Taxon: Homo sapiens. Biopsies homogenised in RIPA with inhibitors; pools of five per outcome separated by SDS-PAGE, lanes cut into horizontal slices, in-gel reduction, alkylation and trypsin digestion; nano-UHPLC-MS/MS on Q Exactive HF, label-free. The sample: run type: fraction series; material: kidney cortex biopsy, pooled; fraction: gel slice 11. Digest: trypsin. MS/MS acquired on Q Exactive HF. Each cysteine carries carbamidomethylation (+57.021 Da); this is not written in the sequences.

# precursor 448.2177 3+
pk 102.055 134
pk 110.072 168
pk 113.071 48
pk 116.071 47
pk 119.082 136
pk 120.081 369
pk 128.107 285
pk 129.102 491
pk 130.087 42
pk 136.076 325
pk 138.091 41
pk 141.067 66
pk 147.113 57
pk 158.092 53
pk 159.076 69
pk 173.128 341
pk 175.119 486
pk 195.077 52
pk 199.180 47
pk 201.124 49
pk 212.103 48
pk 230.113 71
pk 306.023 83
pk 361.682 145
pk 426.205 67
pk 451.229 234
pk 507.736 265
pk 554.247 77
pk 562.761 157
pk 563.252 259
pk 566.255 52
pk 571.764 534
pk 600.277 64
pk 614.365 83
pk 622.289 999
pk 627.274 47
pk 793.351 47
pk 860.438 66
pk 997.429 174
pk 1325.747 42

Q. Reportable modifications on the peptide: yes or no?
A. No.

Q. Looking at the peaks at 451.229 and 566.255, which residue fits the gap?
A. The spacing of 115.026 matches aspartate (D), whose residue mass is 115.027.

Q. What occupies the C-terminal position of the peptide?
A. Arginine, written R.

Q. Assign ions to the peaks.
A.
imm(E): 102.055
imm(F): 120.081
imm(Y): 136.076
y1-NH3: 158.092
a2: 173.128
y1: 175.119
b2: 201.124
internal TQ-H2O: 212.103
internal TQ: 230.113
y5^2: 361.682
y6^2: 426.205
y3: 451.229
y7^2: 507.736
y8-H2O^2: 562.761
y8-NH3^2: 563.252
y4: 566.255
y8^2: 571.764
y9^2: 622.289
y7-NH3: 997.429

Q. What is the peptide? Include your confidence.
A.
- VTQYERDFER 99%